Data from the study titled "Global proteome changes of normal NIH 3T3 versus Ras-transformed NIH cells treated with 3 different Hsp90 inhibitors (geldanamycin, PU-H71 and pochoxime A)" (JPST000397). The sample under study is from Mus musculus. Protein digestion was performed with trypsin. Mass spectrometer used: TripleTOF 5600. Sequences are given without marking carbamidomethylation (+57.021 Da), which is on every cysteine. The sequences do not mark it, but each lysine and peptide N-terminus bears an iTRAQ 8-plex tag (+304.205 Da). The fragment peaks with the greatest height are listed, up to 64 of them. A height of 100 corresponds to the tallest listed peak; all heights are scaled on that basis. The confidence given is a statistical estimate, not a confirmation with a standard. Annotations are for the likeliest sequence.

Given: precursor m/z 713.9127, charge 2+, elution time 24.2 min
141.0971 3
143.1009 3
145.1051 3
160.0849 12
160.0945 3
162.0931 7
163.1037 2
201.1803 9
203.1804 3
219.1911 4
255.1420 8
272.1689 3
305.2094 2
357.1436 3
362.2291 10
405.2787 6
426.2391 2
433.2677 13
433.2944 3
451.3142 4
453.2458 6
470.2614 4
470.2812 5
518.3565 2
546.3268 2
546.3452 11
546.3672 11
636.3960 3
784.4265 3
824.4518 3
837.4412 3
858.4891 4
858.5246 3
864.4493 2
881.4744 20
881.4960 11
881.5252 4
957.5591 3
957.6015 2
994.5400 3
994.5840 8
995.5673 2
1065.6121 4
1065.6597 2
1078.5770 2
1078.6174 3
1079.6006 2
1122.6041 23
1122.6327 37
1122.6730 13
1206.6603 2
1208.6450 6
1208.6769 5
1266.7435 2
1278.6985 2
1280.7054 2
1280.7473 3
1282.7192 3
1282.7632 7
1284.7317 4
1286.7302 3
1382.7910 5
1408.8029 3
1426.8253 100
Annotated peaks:
- y2 +PR, 272.1689
- y4 +PT, 470.2614
- y7 +TNV, 784.4265
- y8 +P, 881.4744
- y10 +AL, 1065.6121
- b1 +G, 362.2291
- b2 +A, 433.2677
- b3 +L, 546.3452
- b6 +PTN, 858.4891
- b7 +V, 957.5591
- y2-NH3, 255.1420
- y4-NH3, 453.2458
- y8-NH3, 864.4493
- a2, 405.2787
- a3, 518.3565
- p, 1426.8253
- cleaved tag, 305.2094
Ranked matches:
1) GALPTNVPTPR [very high, 99%]
Modifications: only the fixed ones; Share of listed intensity explained: 45%; Source protein: Cleavage stimulation factor subunit 2 (Cstf2, Q8BIQ5); Organism: Mus musculus; Measured neutral mass: 1425.811 Da; Residues the ladder does not order: T5-N6, P8-T9, P10-R11